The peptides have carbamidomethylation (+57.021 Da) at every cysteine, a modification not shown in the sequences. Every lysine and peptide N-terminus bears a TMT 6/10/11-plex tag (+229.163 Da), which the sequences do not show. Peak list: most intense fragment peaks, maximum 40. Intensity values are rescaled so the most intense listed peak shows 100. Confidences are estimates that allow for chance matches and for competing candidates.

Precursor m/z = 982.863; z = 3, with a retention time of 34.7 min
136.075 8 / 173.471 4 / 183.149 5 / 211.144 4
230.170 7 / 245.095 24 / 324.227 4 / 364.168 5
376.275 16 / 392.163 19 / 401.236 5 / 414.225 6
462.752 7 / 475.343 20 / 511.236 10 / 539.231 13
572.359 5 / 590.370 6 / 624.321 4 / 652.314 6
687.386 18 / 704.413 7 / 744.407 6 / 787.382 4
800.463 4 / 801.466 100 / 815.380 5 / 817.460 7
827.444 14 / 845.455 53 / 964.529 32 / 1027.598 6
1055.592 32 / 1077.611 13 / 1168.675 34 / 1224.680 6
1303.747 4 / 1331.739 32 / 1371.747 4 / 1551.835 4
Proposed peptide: QTLDGTPILYPM(ox)FFLYPNDVK, probability 99%
Modified residues: oxidation on M12 | Monoisotopic mass: 2945.5654 Da | Neutral mass: 2945.567 Da
Fragment ions: {"immonium Y": 136.075, "int PI-CO": 183.149, "int PI": 211.144, "whole tag": 230.170, "int PM(ox)": 245.095, "int PIL": 324.227, "y1": 376.275, "int PM(ox)F": 392.163, "y5^2": 401.236, "y2": 475.343, "int PM(ox)FF": 539.231, "b3": 572.359, "y3": 590.370, "int PM(ox)FFL": 652.314, "b4": 687.386, "y4": 704.413, "b5": 744.407, "y5": 801.466, "int PM(ox)FFLY": 815.380, "a6": 817.460, "b6-H2O": 827.444, "b6": 845.455, "y6": 964.529, "a8": 1027.598, "b8": 1055.592, "y7": 1077.611, "b9": 1168.675, "y8": 1224.680, "a10": 1303.747, "b10": 1331.739, "y9": 1371.747, "y11-CH4SO": 1551.835}

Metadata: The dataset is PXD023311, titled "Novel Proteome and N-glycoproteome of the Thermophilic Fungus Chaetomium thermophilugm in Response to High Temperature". Derived from Thermochaetoides thermophila. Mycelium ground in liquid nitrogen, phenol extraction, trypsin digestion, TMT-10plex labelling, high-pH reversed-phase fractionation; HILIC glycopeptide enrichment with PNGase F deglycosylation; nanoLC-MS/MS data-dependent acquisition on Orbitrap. Conditions of this sample: strain: CGMCC 3.17990; material: mycelium; medium: CCM medium; time: 3 days growth; temperature: 30, 50 and 55 °C mixed in one TMT set; fraction: 16. Proteolysis was carried out with trypsin. These are HCD spectra acquired on Q Exactive Plus.